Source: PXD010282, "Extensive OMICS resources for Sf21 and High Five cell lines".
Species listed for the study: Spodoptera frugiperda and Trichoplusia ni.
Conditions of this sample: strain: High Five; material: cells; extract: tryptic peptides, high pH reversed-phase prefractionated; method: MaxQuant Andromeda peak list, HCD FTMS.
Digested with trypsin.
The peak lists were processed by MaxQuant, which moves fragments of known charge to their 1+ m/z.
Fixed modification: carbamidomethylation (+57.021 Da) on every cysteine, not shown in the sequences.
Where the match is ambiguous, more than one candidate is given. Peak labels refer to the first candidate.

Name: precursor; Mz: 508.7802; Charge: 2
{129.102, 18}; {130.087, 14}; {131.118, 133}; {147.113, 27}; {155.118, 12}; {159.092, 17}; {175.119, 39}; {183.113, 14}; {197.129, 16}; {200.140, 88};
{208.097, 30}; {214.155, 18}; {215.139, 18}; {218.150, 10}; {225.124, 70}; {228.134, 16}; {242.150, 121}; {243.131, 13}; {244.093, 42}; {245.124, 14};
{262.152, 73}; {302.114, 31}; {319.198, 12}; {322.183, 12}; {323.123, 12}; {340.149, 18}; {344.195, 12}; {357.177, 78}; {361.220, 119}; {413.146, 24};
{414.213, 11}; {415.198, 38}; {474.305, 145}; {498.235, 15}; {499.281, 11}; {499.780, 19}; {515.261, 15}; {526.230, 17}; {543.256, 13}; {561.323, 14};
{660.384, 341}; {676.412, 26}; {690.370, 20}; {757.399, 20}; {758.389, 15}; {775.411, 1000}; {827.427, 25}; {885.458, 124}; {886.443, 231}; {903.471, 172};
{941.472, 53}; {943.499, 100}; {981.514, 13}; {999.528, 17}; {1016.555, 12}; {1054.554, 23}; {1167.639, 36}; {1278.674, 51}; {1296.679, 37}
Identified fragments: 175.119 y1 +R, 262.152 y2 +S, 361.220 y3 +V, 474.305 y4 +L, 660.384 y5 +W, 775.411 y6 +D, 903.471 y7 +Q, 242.150 b2 +LQ, 357.177 b3 +D, 543.256 b4 +W, 245.124 y2-NH3, 344.195 y3-NH3, 322.183 y5-NH3(2+), 757.399 y6-H2O, 758.389 y6-NH3, 885.458 y7-H2O, 886.443 y7-NH3, 225.124 b2-NH3, 340.149 b3-NH3, 526.230 b4-NH3, 214.155 a2, 515.261 a4, 499.780 precursor-H2O(2+), 1016.555 precursor, 244.093 internal QD, 302.114 internal DW, 415.198 internal DWL, 159.092 imm(W)
Top hit: LQDWLVSR (99%)
PTMs: none
Monoisotopic mass: 1015.5451 Da
Error: +0.8 ppm
Intensity explained: 76%
Bonds covered: 7 of 7
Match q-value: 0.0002
Order taken from the database: none